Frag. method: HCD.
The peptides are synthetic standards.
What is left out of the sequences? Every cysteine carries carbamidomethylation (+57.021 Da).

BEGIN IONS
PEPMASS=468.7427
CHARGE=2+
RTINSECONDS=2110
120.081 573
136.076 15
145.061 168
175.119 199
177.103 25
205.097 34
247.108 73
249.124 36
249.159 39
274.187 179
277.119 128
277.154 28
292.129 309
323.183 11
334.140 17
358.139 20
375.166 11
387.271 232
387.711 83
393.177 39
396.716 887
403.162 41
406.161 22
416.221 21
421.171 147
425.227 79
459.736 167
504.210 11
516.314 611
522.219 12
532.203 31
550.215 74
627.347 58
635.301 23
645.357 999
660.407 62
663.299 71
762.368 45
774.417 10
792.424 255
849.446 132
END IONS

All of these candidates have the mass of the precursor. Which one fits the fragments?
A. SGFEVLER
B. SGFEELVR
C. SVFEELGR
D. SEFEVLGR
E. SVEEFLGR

B, i.e. SGFEELVR. b and y ions matched to peaks: 12 for A, 16 for B, 4 for C, 4 for D and 4 for E.

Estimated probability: 0.99
Annotated peaks: 120.081 -> imm(F) | 145.061 -> b2 | 175.119 -> y1 | 177.103 -> internal-GF-CO | 205.097 -> internal-GF | 249.124 -> internal-FE-CO | 274.187 -> y2 | 277.119 -> internal-FE | 292.129 -> b3 | 323.183 -> y5^2 | 334.140 -> internal-GFE | 387.271 -> y3 | 387.711 -> y6-H2O^2 | 393.177 -> a4 | 396.716 -> y6^2 | 403.162 -> b4-H2O | 406.161 -> internal-FEE | 416.221 -> y7-H2O^2 | 421.171 -> b4 | 425.227 -> y7^2 | 459.736 -> precursor-H2O^2 | 516.314 -> y4 | 522.219 -> a5 | 532.203 -> b5-H2O | 550.215 -> b5 | 627.347 -> y5-H2O | 635.301 -> a6 | 645.357 -> y5 | 663.299 -> b6 | 762.368 -> b7 | 774.417 -> y6-H2O | 792.424 -> y6 | 849.446 -> y7